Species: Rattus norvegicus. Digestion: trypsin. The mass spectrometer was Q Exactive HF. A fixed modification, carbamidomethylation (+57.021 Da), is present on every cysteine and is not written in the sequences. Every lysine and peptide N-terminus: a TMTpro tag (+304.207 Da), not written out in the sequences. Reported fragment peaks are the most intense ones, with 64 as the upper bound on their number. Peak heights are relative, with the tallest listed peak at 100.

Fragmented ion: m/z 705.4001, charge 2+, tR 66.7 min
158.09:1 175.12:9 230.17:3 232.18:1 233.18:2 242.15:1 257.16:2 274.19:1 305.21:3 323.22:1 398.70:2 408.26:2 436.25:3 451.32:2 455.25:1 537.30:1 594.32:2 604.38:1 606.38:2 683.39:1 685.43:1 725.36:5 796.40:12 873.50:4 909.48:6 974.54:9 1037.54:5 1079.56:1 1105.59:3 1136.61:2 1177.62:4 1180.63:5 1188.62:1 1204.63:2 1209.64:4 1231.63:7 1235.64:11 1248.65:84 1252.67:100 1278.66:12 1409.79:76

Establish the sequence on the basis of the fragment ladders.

The precursor ion at m/z 705.4001 carries charge 2+, so its neutral mass is 1408.786 Da.

In the y series, reading runs from the C-terminus and begins at water plus a proton (19.018):
y1 175.12: +156.10 = R
y2 274.19: +99.07 = V
y(n) 685.43: +411.24 = residues left unassigned
y(n) 873.50: +188.07 = a gap (could be G + M, or S + T, in either order)
y(n) 974.54: +101.04 = T
Gap between the last y ion and the whole peptide (MH+): 435.25 = M with the terminal +304.21

b ladder, read from the N-terminal end, beginning with a proton (1.007):
b1 436.25: +435.24 = M with the terminal +304.21
b2 537.30: +101.05 = T
b3 594.32: +57.02 = G
b4 725.36: +131.04 = M
b5 796.40: +71.04 = A
b6 909.48: +113.08 = L/I
b7 1037.54: +128.06 = Q
b8 1136.61: +99.07 = V
Subtract the last b ion from the whole peptide (MH+, less water): 255.17 = a gap (could be R + V, in either order)

The spectrum matches MTGMALQVVR, whose calculated mass is 1408.786 Da. These steps cannot tell L from I.

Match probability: 0.99
Fragment matches: 158.09 (y1-NH3) | 175.12 (y1) | 257.16 (y2-NH3) | 274.19 (y2) | 305.21 (cleaved tag) | 408.26 (a1) | 436.25 (b1) | 537.30 (b2) | 594.32 (b3) | 685.43 (y6) | 725.36 (b4) | 796.40 (b5) | 873.50 (y8) | 909.48 (b6) | 974.54 (y9) | 1037.54 (b7) | 1136.61 (b8) | 1409.79 (parent)